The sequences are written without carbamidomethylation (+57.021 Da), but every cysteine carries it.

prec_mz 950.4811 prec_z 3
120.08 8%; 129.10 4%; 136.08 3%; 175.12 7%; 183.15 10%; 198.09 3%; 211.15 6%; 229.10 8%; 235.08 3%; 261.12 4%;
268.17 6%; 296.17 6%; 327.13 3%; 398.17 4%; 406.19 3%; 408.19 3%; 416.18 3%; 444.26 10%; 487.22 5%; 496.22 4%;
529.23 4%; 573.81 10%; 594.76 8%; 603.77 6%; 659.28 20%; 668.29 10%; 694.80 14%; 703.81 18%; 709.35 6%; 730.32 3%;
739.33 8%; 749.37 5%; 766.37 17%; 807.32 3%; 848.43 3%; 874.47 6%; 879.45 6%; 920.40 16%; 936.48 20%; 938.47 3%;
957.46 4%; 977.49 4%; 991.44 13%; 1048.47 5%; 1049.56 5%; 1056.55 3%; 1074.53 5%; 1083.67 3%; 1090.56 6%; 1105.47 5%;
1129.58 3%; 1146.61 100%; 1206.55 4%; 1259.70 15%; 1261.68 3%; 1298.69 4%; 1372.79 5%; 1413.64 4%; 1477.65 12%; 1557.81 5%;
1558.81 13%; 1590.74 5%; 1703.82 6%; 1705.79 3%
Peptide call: RGEADM[+15.9949]MIAGGTEAAIIPIGLGGFVACR (low, 55%); else RGEADMM[+15.9949]IAGGTEAAIIPIGLGGFVACR (low, 45%)
These differ only in where the modification sits.
Fragment ions (top candidate):
* 175.12 = y1 +R
* 406.19 = y3 +AC
* 709.35 = y6 +GFV
* 766.37 = y7 +G
* 879.45 = y8 +L
* 936.48 = y9 +G
* 1049.56 = y10 +I
* 1146.61 = y11 +P
* 573.81 = y11++
* 1259.70 = y12 +I
* 1372.79 = y13 +I
* 529.23 = b5
* 807.32 = b7 +M[+15.9949]M
* 920.40 = b8 +I
* 991.44 = b9 +A
* 496.22 = b9++
* 1048.47 = b10 +G
* 1105.47 = b11 +G
* 603.77 = b12++ +T
* 668.29 = b13++ +E
* 703.81 = b14++ +A
* 1477.65 = b15 +A
* 739.33 = b15++
* 1590.74 = b16 +I
* 1703.82 = b17 +I
* 1129.58 = y11-NH3
* 487.22 = b9-H2O++
* 594.76 = b12-H2O++
* 659.28 = b13-H2O++
* 694.80 = b14-H2O++
* 730.32 = b15-H2O++
* 977.49 = b20-NH3++
* 1090.56 = b23-H2O++
* 183.15 = internal IP-CO
* 211.15 = internal IP
* 268.17 = internal PIG
* 120.08 = Imm-F

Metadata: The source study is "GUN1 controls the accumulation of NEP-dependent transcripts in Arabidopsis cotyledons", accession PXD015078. Origin (species): Arabidopsis thaliana. Sample details: strain: Col-0; genotype: wild type; material: seedlings (cotyledons); treatment: none (no lincomycin); time: 6 days after sowing; extract: soluble protein fraction. Proteins were digested with trypsin. Recorded on Q Exactive.